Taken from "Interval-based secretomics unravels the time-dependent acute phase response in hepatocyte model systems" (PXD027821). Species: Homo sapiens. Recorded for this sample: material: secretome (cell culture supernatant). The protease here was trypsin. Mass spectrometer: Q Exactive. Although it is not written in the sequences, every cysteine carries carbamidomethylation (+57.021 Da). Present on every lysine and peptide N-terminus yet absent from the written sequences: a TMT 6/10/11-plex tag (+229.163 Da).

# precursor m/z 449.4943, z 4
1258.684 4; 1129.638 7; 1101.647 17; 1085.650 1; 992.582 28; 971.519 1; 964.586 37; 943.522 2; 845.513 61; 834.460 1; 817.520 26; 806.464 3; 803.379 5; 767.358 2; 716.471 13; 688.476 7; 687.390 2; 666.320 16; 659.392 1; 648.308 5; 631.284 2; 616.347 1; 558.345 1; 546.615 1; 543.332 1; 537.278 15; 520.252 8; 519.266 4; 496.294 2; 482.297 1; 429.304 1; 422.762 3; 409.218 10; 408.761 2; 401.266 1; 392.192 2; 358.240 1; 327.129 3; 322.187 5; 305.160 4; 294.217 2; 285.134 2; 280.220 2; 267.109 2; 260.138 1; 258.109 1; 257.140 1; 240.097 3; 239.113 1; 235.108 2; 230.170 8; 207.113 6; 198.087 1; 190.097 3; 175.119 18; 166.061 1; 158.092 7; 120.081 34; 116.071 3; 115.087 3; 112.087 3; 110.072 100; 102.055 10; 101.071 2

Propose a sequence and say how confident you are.
KEEFHEQSFR
Probability: 0.99

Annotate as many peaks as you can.
- Imm-Q, 101.071
- Imm-E, 102.055
- Imm-H, 110.072
- Imm-R-NH3, 112.087
- Imm-F, 120.081
- y1-NH3, 158.092
- y1, 175.119
- int SF-CO, 207.113
- whole tag, 230.170
- int SF, 235.108
- int HE-CO, 239.113
- int EQ-H2O, 240.097
- int FH-CO, 257.140
- int EQ, 258.109
- y4-H2O++, 260.138
- int HE, 267.109
- int FH, 285.134
- b1++, 294.217
- y2-NH3, 305.160
- y2, 322.187
- y3-NH3, 392.192
- y3, 409.218
- y4-H2O, 519.266
- y4-NH3, 520.252
- y4, 537.278
- y5-H2O, 648.308
- y5, 666.320
- a2, 688.476
- b2, 716.471
- y6, 803.379
- a3, 817.520
- b3, 845.513
- a4, 964.586
- b4, 992.582
- a5, 1101.647
- b5, 1129.638
- b6, 1258.684

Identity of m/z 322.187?
The m/z 322.187 peak is y2, meaning the last 2 residues (FR), charge 1+.

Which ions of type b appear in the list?
b1, b2, b3, b4, b5 and b6.

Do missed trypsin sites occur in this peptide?
Cleavage was missed after K1, for a total of 1.